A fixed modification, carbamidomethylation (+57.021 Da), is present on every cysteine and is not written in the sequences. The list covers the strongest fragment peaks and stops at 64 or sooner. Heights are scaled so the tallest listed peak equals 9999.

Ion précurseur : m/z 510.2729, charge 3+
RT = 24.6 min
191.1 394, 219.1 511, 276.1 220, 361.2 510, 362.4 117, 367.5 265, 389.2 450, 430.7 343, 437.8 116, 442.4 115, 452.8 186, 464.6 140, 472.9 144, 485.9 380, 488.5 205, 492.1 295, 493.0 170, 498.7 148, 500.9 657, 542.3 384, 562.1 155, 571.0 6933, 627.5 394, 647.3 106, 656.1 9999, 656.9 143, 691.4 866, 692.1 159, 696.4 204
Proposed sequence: FAGIGLSNTAEHRR - 0.99
Modified residues: none
Molecular formula: C65H105N23O20
Mass error: +4.1 ppm
Backbone bonds with an ion: 5 of 13
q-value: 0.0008
Order taken from the database: G5-L6, S7-R14
Labelled peaks: a2 = 191.1, b2 = 219.1, b3 = 276.1, a4 = 361.2, b4 = 389.2, y8²⁺ = 485.9, y10²⁺ = 571.0, y11²⁺ = 627.5, y12²⁺ = 656.1, y13²⁺ = 691.4

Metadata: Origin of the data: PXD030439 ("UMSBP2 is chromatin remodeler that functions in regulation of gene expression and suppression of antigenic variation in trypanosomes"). The biological material was derived from Trypanosoma brucei. Conditions of this sample: material: cell lysate; treatment: affinity pull-down with TbUMSBP2 bait; extract: high-salt eluate, SDS-PAGE gel band, tryptic digest. Digestion protease: trypsin. The instrument was LTQ Orbitrap, and the fragmentation method was CID. Fragment tolerance: 0.5 m/z.